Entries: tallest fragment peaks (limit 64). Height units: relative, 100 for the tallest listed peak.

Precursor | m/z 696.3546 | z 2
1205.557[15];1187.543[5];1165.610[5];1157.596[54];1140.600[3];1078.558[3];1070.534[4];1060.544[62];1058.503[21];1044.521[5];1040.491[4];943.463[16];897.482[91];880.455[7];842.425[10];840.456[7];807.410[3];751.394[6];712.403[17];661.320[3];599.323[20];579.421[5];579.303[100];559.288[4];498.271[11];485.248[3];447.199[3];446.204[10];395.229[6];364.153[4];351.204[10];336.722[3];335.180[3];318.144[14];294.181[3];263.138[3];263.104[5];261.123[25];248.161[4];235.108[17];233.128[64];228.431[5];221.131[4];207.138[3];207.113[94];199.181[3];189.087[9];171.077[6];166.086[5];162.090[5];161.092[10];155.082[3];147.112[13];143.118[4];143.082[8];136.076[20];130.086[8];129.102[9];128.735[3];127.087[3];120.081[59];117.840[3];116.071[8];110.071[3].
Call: SFPYGQLTFGFK (confidence 99%)
Molecular formula: C69H94N14O17
Precursor error: +1.8 ppm
Intensity explained: 76%
Bonds covered: 10 of 11
Protein: Cd68 molecule (Cd68, F7F2B3)
Position in protein: 184-195
Organism: Rattus norvegicus
Specificity: one end was not made by the enzyme
Residues whose order the peaks leave open: S1-F2
Peaks accounted for:
- 147.112: y1
- 294.181: y2
- 351.204: y3
- 498.271: y4
- 599.323: y5
- 712.403: y6
- 840.456: y7
- 897.482: y8
- 1060.544: y9
- 1157.596: y10
- 579.303: y10++
- 235.108: b2
- 129.102: y1-H2O
- 130.086: y1-NH3
- 880.455: y8-NH3
- 207.113: a2
- 233.128: internal PY-CO
- 261.123: internal PY
- 318.144: internal PYG
- 446.204: internal PYGQ
- 559.288: internal PYGQL
- 120.081: immonium F
- 136.076: immonium Y

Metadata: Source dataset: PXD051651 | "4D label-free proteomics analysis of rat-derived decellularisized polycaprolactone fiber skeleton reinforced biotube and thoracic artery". Biological source: Rattus norvegicus. Decellularized scaffolds trypsin-digested; peptides separated on EASY-nLC 1000 nano-UHPLC, NSI ionization, analysed label-free (4D) on Orbitrap Exploris 480. The sample: material: decellularized polycaprolactone fiber reinforced biotube. Protease for the digest: trypsin. Ions fragmented via HCD.